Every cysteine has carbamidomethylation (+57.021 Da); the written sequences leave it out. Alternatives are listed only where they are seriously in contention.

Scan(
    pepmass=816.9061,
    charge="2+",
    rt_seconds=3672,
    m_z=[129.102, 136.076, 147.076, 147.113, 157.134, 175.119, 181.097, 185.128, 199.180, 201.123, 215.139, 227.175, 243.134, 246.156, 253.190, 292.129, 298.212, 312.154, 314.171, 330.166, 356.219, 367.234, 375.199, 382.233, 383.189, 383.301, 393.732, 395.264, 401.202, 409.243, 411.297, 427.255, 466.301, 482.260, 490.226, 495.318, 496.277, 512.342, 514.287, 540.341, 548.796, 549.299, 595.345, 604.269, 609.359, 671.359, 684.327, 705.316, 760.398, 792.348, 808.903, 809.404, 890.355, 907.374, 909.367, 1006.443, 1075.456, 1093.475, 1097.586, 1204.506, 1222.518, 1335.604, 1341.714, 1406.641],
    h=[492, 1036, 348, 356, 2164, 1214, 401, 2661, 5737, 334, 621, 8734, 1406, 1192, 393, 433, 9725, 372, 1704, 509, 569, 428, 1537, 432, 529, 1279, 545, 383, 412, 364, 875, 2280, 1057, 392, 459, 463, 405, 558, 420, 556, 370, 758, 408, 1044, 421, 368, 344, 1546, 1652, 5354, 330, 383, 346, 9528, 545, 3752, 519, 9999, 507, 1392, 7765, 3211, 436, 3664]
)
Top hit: LLALESVDSTNDEAR
How sure: near certain
Lower-ranked matches: n/a
Mods: none | Molecular formula: C67H113N19O28 | Theoretical neutral mass: 1631.8002 Da | Precursor mass error: -1.6 ppm | Intensity explained: 85% | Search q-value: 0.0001 | Precursor neutral mass: 1631.798 Da
Peaks accounted for: internal LA-CO at 157.134; y_1 at 175.119; internal LA at 185.128; a_2 at 199.180; internal LE-CO at 215.139; b_2 at 227.175; internal LE at 243.134; y_2 at 246.156; b_3 at 298.212; internal LES-H2O at 312.154; internal ALE at 314.171; internal LES at 330.166; y_3 at 375.199; a_4 at 383.301; internal ALES at 401.202; b_4 at 411.297; internal LALE at 427.255; y_4 at 490.226; a_5 at 512.342; b_5 at 540.341; y_5 at 604.269; b_6-H2O at 609.359; y_6 at 705.316; y_7 at 792.348; y_8-NH3 at 890.355; y_8 at 907.374; y_9 at 1006.443; y_10-H2O at 1075.456; y_10 at 1093.475; y_11-H2O at 1204.506; y_11 at 1222.518; y_12 at 1335.604; y_13 at 1406.641

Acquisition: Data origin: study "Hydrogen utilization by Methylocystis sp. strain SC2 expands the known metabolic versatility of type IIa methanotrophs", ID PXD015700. The analysed material came from Methylocystis hydrogenophila. Digestion: trypsin. Run on Q Exactive.